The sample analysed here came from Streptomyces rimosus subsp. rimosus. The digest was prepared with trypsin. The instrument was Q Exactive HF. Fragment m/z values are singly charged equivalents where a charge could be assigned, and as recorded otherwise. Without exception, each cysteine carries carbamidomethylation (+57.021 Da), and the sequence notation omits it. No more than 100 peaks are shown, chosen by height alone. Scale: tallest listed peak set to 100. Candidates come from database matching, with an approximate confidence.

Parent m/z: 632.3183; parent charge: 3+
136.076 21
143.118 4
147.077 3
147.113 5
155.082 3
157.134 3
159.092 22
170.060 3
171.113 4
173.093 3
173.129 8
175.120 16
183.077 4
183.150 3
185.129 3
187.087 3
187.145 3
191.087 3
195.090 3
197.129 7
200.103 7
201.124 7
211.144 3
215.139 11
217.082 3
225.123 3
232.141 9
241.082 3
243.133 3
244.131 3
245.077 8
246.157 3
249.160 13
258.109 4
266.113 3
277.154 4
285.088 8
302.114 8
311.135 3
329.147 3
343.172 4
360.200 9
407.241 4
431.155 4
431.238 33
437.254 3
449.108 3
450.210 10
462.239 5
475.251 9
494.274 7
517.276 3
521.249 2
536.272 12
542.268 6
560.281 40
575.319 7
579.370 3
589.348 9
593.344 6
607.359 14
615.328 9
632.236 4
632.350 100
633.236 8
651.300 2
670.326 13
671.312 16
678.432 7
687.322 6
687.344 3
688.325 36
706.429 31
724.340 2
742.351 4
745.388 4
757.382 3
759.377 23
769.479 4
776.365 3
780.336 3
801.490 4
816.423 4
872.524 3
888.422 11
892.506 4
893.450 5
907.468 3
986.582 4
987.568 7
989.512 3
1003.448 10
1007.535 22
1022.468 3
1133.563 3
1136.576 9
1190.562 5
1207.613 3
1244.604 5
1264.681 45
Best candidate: LGVHSLVWDEAQEAQGR
Confidence: confident
Modifications: none
Elemental formula: C82H127N25O27
Matched intensity: 45%
Backbone bonds with an ion: 14 of 16
Protein match: Catalase (katE, A0ABY3ZCM1)
Protein's organism: Streptomyces rimosus
Observed mass: 1893.933 Da
Annotated peaks:
y5+: 560.28
y4+: 431.24
b7+: 706.43
y7+: 759.38
b9+: 1007.54
imm W: 159.09
y1+: 175.12
y6-NH3+: 671.31
b6+: 607.36
y6-H2O+: 670.33
y8+: 888.42
y9+: 1003.45
y2+: 232.14
b6-H2O+: 589.35
y3+: 360.20
b10+: 1136.58
int. DE: 245.08
int. WD: 302.11
int. SL-CO: 173.13
b5+: 494.27
int. SL: 201.12
a7+: 678.43
int. AQ: 200.10
y5-H2O+: 542.27
b8+: 892.51
int. QE: 258.11
y7-NH3+: 742.35
b4+: 407.24
a2+: 143.12
int. WDE: 431.16
y3-NH3+: 343.17
b2+: 171.11
b11+: 1207.61
int. VHSL: 437.25
int. DE-CO: 217.08
int. EAQ: 329.15
int. EAQ-H2O: 311.14